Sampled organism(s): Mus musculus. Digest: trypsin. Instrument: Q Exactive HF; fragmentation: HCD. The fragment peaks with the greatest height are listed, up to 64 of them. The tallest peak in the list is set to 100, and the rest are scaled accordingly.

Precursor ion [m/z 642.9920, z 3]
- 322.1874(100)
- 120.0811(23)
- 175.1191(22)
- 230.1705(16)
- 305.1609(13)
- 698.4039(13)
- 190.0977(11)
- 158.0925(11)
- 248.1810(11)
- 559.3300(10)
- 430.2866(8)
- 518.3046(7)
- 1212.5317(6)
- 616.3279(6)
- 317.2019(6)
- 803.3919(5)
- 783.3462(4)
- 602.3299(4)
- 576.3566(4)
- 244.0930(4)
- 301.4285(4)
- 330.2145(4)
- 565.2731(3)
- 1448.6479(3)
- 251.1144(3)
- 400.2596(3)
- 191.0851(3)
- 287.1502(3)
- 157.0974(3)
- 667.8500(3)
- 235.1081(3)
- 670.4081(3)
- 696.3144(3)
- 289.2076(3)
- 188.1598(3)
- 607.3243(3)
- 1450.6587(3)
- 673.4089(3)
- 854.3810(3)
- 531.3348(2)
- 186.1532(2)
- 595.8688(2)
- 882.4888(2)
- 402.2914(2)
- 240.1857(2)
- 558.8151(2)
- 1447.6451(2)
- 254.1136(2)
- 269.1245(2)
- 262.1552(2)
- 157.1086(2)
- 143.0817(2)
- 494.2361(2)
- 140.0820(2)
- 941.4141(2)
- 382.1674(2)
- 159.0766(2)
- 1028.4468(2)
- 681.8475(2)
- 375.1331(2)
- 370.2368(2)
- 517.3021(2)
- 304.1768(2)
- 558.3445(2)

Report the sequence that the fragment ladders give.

The precursor at m/z 642.9920 with charge 3+ has a neutral mass of 1925.954 Da.

y series, reading in from the C-terminus, initial value water plus a proton (19.018):
y1 175.1191: +156.1013 = R
y2 322.1874: +147.0683 = F
y4 494.2361: +172.0487 = a gap consistent with D + G
y5 565.2731: +71.0370 = A
y6 696.3144: +131.0413 = M
y7 783.3462: +87.0318 = S
y8 854.3810: +71.0348 = A
y9 941.4141: +87.0331 = S
y10 1028.4468: +87.0327 = S
y12 1212.5317: +184.0849 = a gap consistent with P + S
From the final y ion to the full peptide (MH+): 714.43 = a gap (residues unknown)

The b ions, taken from the N-terminus, build up from a proton (1.007):
b1 317.2019: +316.1946 = S with the terminal +229.16
b2 430.2866: +113.0847 = L/I
b3 559.3300: +129.0434 = E

The complement of y 1212.5317 lies 156.11 from b 559.3300: R

So far the sequence reads (tmt)-SLER<gap 184.0849>SSASMA<gap 172.0487>FR, with masses in place of the unread parts. I and L are not distinguished.

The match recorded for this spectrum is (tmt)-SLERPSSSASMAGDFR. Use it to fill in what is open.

PS weighs 184.085, for the gap of 184.0849.
GD weighs 172.048, for the gap of 172.0487.
The whole peptide comes to 1925.947 Da, against 1925.954 measured.

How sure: firm
Assignments:
120.08: immonium F
157.11: y1-H2O
158.09: y1-NH3
159.08: SA internal
175.12: y1
230.17: intact tag
244.09: AGD internal
289.21: a1
304.18: y2-H2O
305.16: y2-NH3
317.20: b1
322.19: y2
375.13: MAGD internal
402.29: a2
430.29: b2
494.24: y4
531.33: a3
559.33: b3
565.27: y5
607.32: b10-H2O^2+
616.33: b10^2+
681.85: b11^2+
696.31: y6
698.40: b4-NH3
783.35: y7
803.39: b14^2+
854.38: y8
882.49: b6-NH3
941.41: y9
1028.45: y10
1212.53: y12